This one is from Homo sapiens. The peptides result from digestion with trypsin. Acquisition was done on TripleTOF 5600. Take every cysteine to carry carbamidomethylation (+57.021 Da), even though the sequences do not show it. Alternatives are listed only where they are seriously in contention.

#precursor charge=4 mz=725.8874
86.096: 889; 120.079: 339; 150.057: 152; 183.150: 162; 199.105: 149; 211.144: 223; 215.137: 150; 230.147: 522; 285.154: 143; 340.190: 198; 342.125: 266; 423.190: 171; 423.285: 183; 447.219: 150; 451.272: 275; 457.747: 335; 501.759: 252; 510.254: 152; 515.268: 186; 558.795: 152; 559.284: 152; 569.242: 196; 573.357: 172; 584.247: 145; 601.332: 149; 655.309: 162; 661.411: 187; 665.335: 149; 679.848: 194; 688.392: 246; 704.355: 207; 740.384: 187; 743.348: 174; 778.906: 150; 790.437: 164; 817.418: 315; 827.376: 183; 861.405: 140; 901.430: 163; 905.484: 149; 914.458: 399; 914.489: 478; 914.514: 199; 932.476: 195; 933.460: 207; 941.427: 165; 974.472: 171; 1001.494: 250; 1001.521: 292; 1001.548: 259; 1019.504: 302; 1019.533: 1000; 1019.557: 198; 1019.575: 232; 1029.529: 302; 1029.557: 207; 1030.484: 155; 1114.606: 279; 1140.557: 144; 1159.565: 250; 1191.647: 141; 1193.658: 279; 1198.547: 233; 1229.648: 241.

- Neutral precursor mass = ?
  2899.520 Da, the result of (m/z minus 1.00728) times 4.

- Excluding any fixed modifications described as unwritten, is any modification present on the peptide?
  Negative.

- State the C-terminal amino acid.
  Lysine [K].

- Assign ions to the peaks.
  573.357,y5
688.392,y6
817.418,y7
914.489,y8
457.747,y8++
1001.521,y9
1114.606,y10
451.272,b4
661.411,b6
790.437,b7
905.484,b8
1019.504,b9
510.254,b9++
558.795,b10++
1229.648,b11
679.848,b12++
1001.494,b9-H2O
340.190,int(PIE)
86.096,imm(L/I)

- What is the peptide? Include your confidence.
  ISLHPIEDNPIEEISVLSPEDLEAIK
How sure: 0.99

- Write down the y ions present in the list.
  y5, y6, y7, y8, y9 and y10.